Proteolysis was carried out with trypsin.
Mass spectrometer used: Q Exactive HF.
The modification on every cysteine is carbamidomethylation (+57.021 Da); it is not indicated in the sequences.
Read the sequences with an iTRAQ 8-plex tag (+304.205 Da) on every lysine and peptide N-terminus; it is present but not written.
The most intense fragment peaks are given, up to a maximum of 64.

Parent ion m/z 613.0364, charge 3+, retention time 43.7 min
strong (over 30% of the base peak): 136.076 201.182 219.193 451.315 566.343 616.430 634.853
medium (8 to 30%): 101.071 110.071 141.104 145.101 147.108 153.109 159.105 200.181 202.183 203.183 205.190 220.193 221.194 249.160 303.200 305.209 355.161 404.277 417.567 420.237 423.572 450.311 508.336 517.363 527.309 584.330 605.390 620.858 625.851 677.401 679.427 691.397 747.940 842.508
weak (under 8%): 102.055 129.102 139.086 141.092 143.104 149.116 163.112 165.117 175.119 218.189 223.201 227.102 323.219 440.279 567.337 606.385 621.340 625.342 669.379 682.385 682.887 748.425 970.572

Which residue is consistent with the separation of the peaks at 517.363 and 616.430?
gap=99.067; residue=valine (V); residue mass=99.068

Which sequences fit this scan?
VIVPEQYVPGK - 0.99

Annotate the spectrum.
101.07 (immonium Q), 102.06 (immonium E), 136.08 (immonium Y), 303.20 (y3²⁺), 305.21 (tag ion), 355.16 (PEQ internal), 404.28 (b1), 451.32 (y1), 508.34 (y2), 517.36 (b2), 605.39 (y3), 616.43 (b3), 970.57 (b6)

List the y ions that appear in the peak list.
y1, y2 and y3.

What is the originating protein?
Coagulation factor VII (F7, A0A452DL28), residues 268 to 278.